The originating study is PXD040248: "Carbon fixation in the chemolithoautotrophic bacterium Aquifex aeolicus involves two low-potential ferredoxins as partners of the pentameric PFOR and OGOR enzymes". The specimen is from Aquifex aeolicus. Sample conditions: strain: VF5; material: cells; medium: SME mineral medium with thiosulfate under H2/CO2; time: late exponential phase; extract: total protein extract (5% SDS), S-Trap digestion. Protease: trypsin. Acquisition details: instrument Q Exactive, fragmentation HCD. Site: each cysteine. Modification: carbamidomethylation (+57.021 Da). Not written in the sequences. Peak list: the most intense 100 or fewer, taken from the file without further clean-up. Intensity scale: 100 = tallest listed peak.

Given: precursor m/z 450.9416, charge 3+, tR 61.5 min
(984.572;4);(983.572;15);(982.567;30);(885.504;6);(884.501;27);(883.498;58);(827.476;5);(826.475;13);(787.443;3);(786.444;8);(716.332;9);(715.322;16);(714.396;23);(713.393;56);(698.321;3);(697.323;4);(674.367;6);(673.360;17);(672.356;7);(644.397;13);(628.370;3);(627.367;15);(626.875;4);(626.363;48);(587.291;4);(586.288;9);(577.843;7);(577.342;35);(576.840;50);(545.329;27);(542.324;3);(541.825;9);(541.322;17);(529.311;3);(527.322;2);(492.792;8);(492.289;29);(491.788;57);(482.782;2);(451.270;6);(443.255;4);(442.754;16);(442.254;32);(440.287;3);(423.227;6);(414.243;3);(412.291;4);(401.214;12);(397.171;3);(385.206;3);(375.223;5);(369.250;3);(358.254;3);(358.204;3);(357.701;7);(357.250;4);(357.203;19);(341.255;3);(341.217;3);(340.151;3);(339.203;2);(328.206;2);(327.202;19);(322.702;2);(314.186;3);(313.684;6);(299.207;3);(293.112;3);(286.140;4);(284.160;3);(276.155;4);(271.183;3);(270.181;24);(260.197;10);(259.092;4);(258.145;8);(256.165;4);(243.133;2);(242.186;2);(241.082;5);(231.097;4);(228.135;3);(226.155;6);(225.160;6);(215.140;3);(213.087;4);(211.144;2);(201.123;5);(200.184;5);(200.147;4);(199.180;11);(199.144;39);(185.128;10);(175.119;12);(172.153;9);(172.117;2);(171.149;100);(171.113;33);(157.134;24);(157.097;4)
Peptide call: VVAVVGISPKPER (near certain, 99%)
Modified residues: none; Chemical formula: C61H107N17O17; Theoretical neutral mass: 1349.8031 Da; Precursor mass error: -0.1 ppm; Explained intensity: 76%; Bond coverage: 10 of 12; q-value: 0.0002; Organism: Aquifex aeolicus; Precursor neutral mass: 1349.803 Da; Residues whose order the peaks leave open: P11-E12
Fragment annotation:
157.097,internal VG
171.113,internal VA
171.149,a2
172.117,internal VA 13C
172.153,a2 13C
175.119,y1
199.144,b2
200.147,b2 13C
201.123,internal IS
226.155,internal PK
242.186,a3
256.165,internal VVG
258.145,internal GIS
270.181,b3
271.183,b3 13C
313.684,y5(2+)
314.186,y5(2+) 13C
327.202,internal AVVG
328.206,internal AVVG 13C
341.255,a4
357.203,y6(2+)
357.701,y6(2+) 13C
358.204,y6(2+) 13C2
369.250,b4
401.214,y3
442.254,y8(2+)
442.754,y8(2+) 13C
443.255,y8(2+) 13C2
482.782,y9-H2O(2+)
491.788,y9(2+)
492.289,y9(2+) 13C
492.792,y9(2+) 13C2
529.311,y4
541.322,y10(2+)
541.825,y10(2+) 13C
542.324,y10(2+) 13C2
576.840,y11(2+)
577.342,y11(2+) 13C
577.843,y11(2+) 13C2
626.363,y5
627.367,y5 13C
628.370,y5 13C2
713.393,y6
714.396,y6 13C
826.475,y7
827.476,y7 13C
883.498,y8
884.501,y8 13C
885.504,y8 13C2
982.567,y9
983.572,y9 13C
984.572,y9 13C2